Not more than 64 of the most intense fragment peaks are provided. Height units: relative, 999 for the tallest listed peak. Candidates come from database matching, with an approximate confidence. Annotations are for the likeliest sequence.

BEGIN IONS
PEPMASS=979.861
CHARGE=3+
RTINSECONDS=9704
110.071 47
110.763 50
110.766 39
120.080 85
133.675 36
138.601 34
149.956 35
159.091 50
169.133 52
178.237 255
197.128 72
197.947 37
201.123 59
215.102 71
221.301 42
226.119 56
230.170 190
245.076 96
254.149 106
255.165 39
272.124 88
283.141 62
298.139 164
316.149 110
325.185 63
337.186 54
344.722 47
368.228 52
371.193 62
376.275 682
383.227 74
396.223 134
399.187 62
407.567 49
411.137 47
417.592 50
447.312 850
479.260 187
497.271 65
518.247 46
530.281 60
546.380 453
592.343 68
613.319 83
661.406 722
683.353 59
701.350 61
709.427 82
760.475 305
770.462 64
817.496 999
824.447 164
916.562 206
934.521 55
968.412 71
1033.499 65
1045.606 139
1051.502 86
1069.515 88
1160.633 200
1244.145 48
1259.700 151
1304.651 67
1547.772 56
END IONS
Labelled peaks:
817.496	y6
447.312	y2
661.406	y4
376.275	y1
546.380	y3
760.475	y5
916.562	y7
1160.633	y9
230.170	tag ion
298.139	b3-H2O
1259.700	y10
1045.606	y8
396.223	internal-PVGAA
316.149	b3
254.149	internal-PVG
245.076	internal-DE
272.124	internal-GVD
1069.515	b10
1051.502	b10-H2O
120.080	Imm-F
613.319	b6-H2O
197.128	internal-PV
215.102	internal-VD
1304.651	b13-H2O
497.271	internal-PVGAAT
325.185	internal-PVGA
371.193	internal-VGVD
530.281	b5
201.123	a2
1547.772	b16-H2O
169.133	internal-PV-CO
Peptide call: LDSLTTSFGFPVGAATLVDEVGVDVAK(tmt), 99%
Modified residues: a TMT 6/10/11-plex tag on K27
Chemical formula: C130[13C]4H214N29[15N]O43
Calculated monoisotopic mass: 2936.5586 Da
Intensity explained: 75%
Cleavages seen: 13 of 26
Protein: enoyl-CoA hydratase (HADHA, A0ABI7XMS2)
Observed mass: 2936.561 Da
Stretches of unproven order: L1-S3, L4-T5, T6-F10, P11-L17

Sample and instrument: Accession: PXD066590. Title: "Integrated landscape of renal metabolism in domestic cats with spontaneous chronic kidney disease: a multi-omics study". Sample species: Felis catus. Recorded for this sample: material: kidney cortex. The digesting enzyme was trypsin. Instrument = Orbitrap Fusion Lumos.